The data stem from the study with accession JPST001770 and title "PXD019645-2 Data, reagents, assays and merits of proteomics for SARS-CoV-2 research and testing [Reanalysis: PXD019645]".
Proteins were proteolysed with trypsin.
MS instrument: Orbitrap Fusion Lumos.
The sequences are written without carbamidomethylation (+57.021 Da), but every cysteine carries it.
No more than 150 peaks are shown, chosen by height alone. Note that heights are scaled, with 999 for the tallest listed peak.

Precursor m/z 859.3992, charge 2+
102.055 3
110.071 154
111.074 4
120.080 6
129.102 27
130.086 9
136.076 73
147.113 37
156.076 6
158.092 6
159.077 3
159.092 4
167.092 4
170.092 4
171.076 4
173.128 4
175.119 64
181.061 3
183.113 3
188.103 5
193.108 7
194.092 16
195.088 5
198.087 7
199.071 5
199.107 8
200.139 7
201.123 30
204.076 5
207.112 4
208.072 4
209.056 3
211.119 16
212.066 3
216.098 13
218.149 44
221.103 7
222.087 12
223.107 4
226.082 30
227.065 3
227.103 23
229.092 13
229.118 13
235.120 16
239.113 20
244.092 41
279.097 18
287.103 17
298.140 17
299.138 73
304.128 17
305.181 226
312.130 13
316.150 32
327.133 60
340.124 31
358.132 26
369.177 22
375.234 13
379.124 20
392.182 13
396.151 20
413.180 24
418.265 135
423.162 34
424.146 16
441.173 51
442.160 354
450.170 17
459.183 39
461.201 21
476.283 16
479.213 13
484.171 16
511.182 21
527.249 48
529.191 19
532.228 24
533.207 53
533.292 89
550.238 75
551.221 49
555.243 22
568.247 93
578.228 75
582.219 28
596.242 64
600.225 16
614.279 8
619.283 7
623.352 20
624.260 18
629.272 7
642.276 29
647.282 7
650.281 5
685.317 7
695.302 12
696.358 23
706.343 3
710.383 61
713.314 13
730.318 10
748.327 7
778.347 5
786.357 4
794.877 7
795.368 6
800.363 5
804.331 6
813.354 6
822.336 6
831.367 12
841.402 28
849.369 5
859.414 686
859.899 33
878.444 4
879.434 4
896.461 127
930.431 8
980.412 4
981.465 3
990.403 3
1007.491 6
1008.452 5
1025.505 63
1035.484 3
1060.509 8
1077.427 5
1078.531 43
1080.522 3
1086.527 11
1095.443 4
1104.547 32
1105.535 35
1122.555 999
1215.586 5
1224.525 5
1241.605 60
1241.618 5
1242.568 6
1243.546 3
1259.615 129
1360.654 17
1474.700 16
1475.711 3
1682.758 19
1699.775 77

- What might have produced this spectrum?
  ENNTHPEWSFTTVR, probability 0.99

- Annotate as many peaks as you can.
  * 102.055 = a1
* 110.071 = Imm-H
* 111.074 = Imm-H M+1
* 120.080 = Imm-F
* 158.092 = y1-NH3
* 159.092 = Imm-W
* 173.128 = internal-TV-CO
* 175.119 = y1
* 183.113 = internal-TV-H2O
* 199.107 = internal-PE-CO
* 201.123 = internal-TV
* 211.119 = internal-TH-CO
* 216.098 = a2
* 221.103 = internal-TH-H2O
* 226.082 = b2-H2O
* 227.065 = b2-NH3
* 227.103 = internal-PE
* 229.092 = internal-NN
* 235.120 = internal-HP
* 239.113 = internal-TH
* 244.092 = b2
* 340.124 = b3-H2O
* 358.132 = b3
* 375.234 = y3
* 413.180 = internal-PEW
* 441.173 = b4-H2O
* 442.160 = b4-NH3
* 459.183 = b4
* 476.283 = y4
* 550.238 = internal-HPEW
* 568.247 = a5
* 578.228 = b5-H2O
* 596.242 = b5
* 623.352 = y5
* 647.282 = internal-PEWSF
* 710.383 = y6
* 748.327 = internal-PEWSFT
* 786.357 = y13-NH3++
* 794.877 = y13++
* 804.331 = b7-H2O
* 822.336 = b7
* 878.444 = y7-H2O
* 879.434 = y7-NH3
* 896.461 = y7
* 990.403 = b8-H2O
* 1007.491 = y8-H2O
* 1025.505 = y8
* 1077.427 = b9-H2O
* 1095.443 = b9
* 1104.547 = y9-H2O
* 1105.535 = y9-NH3
* 1122.555 = y9
* 1241.605 = y10-H2O
* 1259.615 = y10
* 1360.654 = y11
* 1474.700 = y12
* 1475.711 = y12 M+1

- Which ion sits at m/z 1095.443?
  What appears at m/z 1095.443 is b9, namely the first 9 residues (ENNTHPEWS), charge 1+.

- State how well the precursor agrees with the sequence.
  Compared with the calculated m/z (859.4001), the error amounts to -1.0 ppm.

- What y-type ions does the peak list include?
  y1, y3, y4, y5, y6, y7, y8, y9, y10, y11, y12 and y13.